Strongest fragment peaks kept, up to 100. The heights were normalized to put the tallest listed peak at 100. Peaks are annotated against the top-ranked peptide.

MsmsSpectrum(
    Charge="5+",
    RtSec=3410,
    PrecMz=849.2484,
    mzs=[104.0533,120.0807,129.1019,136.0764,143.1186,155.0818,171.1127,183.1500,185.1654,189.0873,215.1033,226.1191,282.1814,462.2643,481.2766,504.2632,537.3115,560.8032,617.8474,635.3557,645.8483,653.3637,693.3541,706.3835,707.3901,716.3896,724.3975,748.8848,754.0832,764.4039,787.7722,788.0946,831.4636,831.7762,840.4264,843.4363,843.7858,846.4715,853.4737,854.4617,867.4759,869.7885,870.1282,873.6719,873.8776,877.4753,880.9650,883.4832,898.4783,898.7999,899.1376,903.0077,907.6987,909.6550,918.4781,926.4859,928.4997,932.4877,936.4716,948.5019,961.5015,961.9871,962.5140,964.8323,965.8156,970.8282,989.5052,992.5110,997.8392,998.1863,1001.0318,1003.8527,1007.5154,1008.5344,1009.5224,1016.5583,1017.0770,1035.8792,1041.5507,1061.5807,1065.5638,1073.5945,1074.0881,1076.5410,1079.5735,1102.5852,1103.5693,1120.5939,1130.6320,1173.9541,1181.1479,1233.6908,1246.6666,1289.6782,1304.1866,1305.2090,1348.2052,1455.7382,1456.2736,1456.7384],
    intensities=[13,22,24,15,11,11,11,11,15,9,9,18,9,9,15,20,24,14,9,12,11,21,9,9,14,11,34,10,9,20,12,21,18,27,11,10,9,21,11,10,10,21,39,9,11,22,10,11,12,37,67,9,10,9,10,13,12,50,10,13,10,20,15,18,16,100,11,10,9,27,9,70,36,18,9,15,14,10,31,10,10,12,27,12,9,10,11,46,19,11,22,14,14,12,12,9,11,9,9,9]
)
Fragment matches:
y4: 462.2643
y7: 846.4715
y9: 1073.5945
y9++: 537.3115
y11: 1289.6782
y14++: 853.4737
y15++: 903.0077
y16+++: 635.3557
y17++: 1016.5583
y18++: 1074.0881
y18+++: 716.3896
y19++: 1130.6320
y19+++: 754.0832
y20++: 1181.1479
y20+++: 787.7722
y21++: 1246.6666
y21+++: 831.4636
y22++: 1304.1866
y22+++: 869.7885
y23+++: 898.7999
y24+++: 932.4877
y25++: 1455.7382
y25+++: 970.8282
y26+++: 1003.8527
y27+++: 1041.5507
b7: 653.3637
b8: 724.3975
b10: 936.4716
b11: 1007.5154
b12: 1120.5939
b13: 1233.6908
y18-NH3++: 1065.5638
b2-H2O: 155.0818
b3-H2O: 226.1191
b8-H2O: 706.3835
b10-H2O: 918.4781
b11-H2O: 989.5052
b12-H2O: 1102.5852
b12-NH3: 1103.5693
internal TS: 189.0873
internal VD: 215.1033
internal APL: 282.1814
internal PLAQA: 481.2766
immonium M: 104.0533
immonium F: 120.0807
y22+++ isotope: 870.1282
y23+++ isotope: 899.1376
Top hit: ATAPLAQAPDALLVDTSDMTIDQVVRFITDNIQQKLSSR
Est. probability: 99%
Competing matches: none
Calculated mass: 4241.2002 Da | Share of listed intensity explained: 60% | Bond coverage: 22 of 38 | Source protein: Cytidylate kinase (cmk, B2UPF4) | Residues whose order the peaks leave open: A1-Q7, P9-D10, R26-I28, T29-D30, N31-I32, Q33-K35, L36-R39

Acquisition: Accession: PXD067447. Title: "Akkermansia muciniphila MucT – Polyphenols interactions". The origin of the sample is Akkermansia muciniphila ATCC BAA-835. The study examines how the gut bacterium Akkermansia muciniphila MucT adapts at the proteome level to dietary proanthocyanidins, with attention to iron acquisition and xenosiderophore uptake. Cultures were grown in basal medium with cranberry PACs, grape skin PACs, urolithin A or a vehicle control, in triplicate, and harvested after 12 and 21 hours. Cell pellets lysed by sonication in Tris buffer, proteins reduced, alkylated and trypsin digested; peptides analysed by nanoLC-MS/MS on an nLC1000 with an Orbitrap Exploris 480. Sample conditions: strain: MucT (ATCC BAA-835); material: cells; medium: basal medium; treatment: vehicle control; time: 21 h. The sample was digested using trypsin. The spectra come from Orbitrap Exploris 480, and fragmentation was by HCD.